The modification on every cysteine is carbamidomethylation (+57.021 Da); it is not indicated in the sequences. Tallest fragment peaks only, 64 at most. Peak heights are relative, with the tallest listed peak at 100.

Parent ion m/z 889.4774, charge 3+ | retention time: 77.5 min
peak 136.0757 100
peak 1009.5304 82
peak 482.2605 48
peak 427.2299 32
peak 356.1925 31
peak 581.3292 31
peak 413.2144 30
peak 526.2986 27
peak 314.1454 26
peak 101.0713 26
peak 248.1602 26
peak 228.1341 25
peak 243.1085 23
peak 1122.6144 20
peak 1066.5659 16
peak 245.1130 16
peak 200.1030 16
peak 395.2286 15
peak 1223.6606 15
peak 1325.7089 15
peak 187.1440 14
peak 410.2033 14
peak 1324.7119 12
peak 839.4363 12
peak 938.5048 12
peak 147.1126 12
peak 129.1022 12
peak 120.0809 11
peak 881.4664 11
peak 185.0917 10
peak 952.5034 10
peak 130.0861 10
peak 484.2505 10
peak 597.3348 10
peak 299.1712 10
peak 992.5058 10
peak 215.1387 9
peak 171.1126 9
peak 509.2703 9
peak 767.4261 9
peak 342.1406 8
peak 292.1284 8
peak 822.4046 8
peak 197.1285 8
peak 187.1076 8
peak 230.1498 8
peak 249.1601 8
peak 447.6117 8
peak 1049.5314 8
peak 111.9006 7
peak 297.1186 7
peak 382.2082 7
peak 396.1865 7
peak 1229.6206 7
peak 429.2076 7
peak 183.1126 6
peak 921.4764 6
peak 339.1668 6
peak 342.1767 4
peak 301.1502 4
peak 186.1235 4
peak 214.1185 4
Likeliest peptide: LNQAVAQNVAGYLTTLGANSVVSFTK
Estimated confidence: firm
Mods: none | Explained intensity: 81% | Neutral mass: 2665.410 Da | Stretches of unproven order: L1-N2, Q7-N8, A10-G11, L16-G17, S20-V21
Assigned peaks: 136.0757 (Imm-Y) | 482.2605 (y4) | 427.2299 (b4) | 356.1925 (b3) | 581.3292 (y5) | 413.2144 (internal-NQAV) | 526.2986 (b5) | 314.1454 (internal-NQA) | 101.0713 (Imm-Q) | 248.1602 (y2) | 228.1341 (b2) | 243.1085 (internal-NQ) | 1122.6144 (y11) | 1066.5659 (b11) | 200.1030 (internal-QA) | 395.2286 (y3) | 1223.6606 (y12) | 1325.7089 (y13 isotope) | 187.1440 (internal-LT-CO) | 410.2033 (b4-NH3) | 1324.7119 (y13) | 839.4363 (b8) | 938.5048 (b9) | 147.1126 (y1) | 129.1022 (y1-H2O) | 120.0809 (Imm-F) | 881.4664 (y8) | 952.5034 (y9) | 130.0861 (y1-NH3) | 597.3348 (b6) | 299.1712 (internal-QAV) | 992.5058 (b10-NH3) | 215.1387 (internal-LT) | 171.1126 (internal-AV) | 509.2703 (b5-NH3) | 767.4261 (y7) | 292.1284 (internal-AGY) | 822.4046 (b8-NH3) | 197.1285 (internal-LT-H2O) | 187.1076 (internal-SV) | 230.1498 (y2-H2O) | 1049.5314 (b11-NH3) | 1229.6206 (b12) | 921.4764 (b9-NH3) | 339.1668 (b3-NH3) | 342.1767 (internal-QNV) | 301.1502 (internal-NSV) | 186.1235 (internal-NV-CO) | 214.1185 (internal-NV)

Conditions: Organism(s): Synechococcus elongatus PCC 7942 = FACHB-805. Isolated thylakoid membranes digested in-solution with trypsin (Rapigest, ammonium bicarbonate), C18 StageTip desalting; nanoLC-MS/MS on a Q Exactive in data-dependent top-10 mode; label-free quantification in Progenesis QI. Conditions of this sample: strain: PCC 7942; material: isolated thylakoid membranes; genotype: wild type; medium: BG11; treatment: growth light (40 µmol photons m-2 s-1); time: 14 days. Digestion enzyme: trypsin. The mass spectrometer was Q Exactive.